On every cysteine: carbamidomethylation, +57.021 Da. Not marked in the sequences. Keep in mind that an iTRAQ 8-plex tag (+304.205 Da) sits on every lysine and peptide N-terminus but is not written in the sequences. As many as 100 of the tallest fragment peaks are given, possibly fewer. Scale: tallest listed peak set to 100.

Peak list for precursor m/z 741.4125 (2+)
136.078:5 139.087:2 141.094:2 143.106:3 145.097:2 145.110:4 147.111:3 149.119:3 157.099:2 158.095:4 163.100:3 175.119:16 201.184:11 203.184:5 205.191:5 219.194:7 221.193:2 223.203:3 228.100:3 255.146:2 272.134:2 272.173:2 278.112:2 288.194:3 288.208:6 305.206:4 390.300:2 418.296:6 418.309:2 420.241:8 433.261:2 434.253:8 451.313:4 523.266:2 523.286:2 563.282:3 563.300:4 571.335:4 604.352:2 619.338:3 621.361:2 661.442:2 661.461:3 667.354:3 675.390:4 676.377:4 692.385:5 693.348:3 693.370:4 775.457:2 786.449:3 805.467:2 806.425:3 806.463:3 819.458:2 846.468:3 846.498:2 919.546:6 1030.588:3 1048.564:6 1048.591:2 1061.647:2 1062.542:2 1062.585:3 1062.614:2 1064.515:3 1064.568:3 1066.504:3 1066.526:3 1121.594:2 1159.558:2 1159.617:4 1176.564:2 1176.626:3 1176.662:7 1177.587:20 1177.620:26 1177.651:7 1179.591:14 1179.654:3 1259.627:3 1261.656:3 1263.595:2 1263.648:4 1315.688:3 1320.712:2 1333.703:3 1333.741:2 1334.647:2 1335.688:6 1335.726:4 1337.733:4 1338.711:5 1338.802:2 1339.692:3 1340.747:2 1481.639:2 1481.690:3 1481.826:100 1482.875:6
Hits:
1. EELIGIAYNR	fairly confident, 90%
Calculated mass: 1480.8192 Da
Precursor error: -5.9 ppm
Share of listed intensity explained: 33%
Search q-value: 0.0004
Organism: Felis catus
Residues the ladder does not order: Y8-N9
Fragment assignments: 136.078 imm(Y) | 158.095 y1-NH3 | 175.119 y1 | 272.134 y2-NH3 | 434.253 b1 | 523.266 y4 | 563.300 b2 | 676.377 b3 | 693.370 y6 | 806.463 y7 | 846.498 b5 | 919.546 y8 | 1030.588 b7 | 1048.591 y9 | 1481.826 precursor

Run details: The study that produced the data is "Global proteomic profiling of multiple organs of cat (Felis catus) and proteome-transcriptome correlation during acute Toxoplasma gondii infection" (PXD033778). Species: Felis catus. Recorded for this sample: time: 7 days post-infection. Digestion enzyme: trypsin. Tandem mass spectra were obtained on TripleTOF 5600.